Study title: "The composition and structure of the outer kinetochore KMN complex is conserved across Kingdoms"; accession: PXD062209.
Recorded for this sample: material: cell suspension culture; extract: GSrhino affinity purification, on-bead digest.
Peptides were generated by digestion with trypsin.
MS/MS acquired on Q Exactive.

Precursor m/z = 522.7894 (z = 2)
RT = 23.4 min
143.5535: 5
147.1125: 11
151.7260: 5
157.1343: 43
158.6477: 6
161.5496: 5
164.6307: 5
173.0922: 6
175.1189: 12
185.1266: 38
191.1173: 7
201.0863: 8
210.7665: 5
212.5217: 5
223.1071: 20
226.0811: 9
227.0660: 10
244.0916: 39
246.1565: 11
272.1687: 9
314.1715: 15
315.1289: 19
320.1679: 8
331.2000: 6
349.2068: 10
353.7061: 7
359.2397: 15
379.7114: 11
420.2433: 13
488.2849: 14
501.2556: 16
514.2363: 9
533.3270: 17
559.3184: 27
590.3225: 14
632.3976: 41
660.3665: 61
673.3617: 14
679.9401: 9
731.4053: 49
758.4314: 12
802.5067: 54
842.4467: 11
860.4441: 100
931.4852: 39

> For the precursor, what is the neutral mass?
With 1.00728 as the proton mass, (m/z − 1.00728) × 2 = 1043.564 Da.

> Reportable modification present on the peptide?
No modification to report.

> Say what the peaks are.
175.1189 y1+ +R
246.1565 y2+ +A
359.2397 y3+ +L
488.2849 y4+ +E
559.3184 y5+ +A
660.3665 y6+ +T
731.4053 y7+ +A
860.4441 y8+ +E
931.4852 y9+ +A
185.1266 b2+ +LA
314.1715 b3+ +E
842.4467 y8-H2O+
157.1343 a2+
173.0922 internal-AT
201.0863 internal-AE

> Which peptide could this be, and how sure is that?
LAEATAELAR
Reliability: almost certain, 99%
Likely interfering peptide: DQAVVLATTK, 2+, precursor 523.30. Ions: y1+ 147.1125, b2+ 244.0916, b3+ 315.1289, y3+ 349.2068, y4+ 420.2433, y5+ 533.3270, y6+ 632.3976, y8+ 802.5067